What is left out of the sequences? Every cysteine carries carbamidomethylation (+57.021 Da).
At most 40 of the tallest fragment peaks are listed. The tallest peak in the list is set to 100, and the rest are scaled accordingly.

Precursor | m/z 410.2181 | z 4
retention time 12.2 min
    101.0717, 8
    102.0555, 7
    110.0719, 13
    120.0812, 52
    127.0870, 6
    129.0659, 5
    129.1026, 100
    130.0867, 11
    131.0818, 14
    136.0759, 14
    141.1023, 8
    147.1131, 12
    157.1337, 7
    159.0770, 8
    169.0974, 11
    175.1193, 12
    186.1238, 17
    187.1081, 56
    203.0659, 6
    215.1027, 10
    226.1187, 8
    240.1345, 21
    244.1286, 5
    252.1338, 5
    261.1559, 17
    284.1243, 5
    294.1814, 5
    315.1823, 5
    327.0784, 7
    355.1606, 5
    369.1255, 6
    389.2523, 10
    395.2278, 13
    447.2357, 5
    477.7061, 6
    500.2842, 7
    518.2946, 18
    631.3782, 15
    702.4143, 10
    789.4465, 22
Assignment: GKFNTSDVSAIEKNK
Posterior probability: 99%
Chemical formula: C70H116N20O25
Calculated monoisotopic mass: 1636.8420 Da
Matched intensity: 76%
Protein match: Hexokinase-1 (HK1, P19367)
Location: 332-346
Observed mass: 1636.843 Da
Order not fixed by the main ion series: G1-K2, F3-N4, T5-V8
Assignments:
    101.0717, 8 [?]
    102.0555, 7 [imm E]
    110.0719, 13 [?]
    120.0812, 52 [imm F]
    127.0870, 6 [?]
    129.0659, 5 [?]
    129.1026, 100 [y1-H2O]
    130.0867, 11 [y1-NH3]
    131.0818, 14 [y2 2+]
    136.0759, 14 [?]
    141.1023, 8 [?]
    147.1131, 12 [y1]
    157.1337, 7 [?]
    159.0770, 8 [internal SA]
    169.0974, 11 [b2-NH3]
    175.1193, 12 [?]
    186.1238, 17 [b2]
    187.1081, 56 [internal VS]
    203.0659, 6 [internal SD]
    215.1027, 10 [internal DV]
    226.1187, 8 [?]
    240.1345, 21 [?]
    244.1286, 5 [y2-NH3]
    252.1338, 5 [?]
    261.1559, 17 [y2]
    284.1243, 5 [?]
    294.1814, 5 [?]
    315.1823, 5 [b3-H2O]
    327.0784, 7 [?]
    355.1606, 5 [?]
    369.1255, 6 [?]
    389.2523, 10 [y3]
    395.2278, 13 [y7 2+]
    447.2357, 5 [b4]
    477.7061, 6 [?]
    500.2842, 7 [y4-H2O]
    518.2946, 18 [y4]
    631.3782, 15 [y5]
    702.4143, 10 [y6]
    789.4465, 22 [y7]

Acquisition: In terms of species, the sample is from Homo sapiens. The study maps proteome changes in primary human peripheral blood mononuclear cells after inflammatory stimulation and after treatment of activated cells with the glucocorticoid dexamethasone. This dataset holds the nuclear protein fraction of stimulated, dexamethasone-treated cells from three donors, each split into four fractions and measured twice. Digestion was done with trypsin. Ion dissociation was performed by HCD.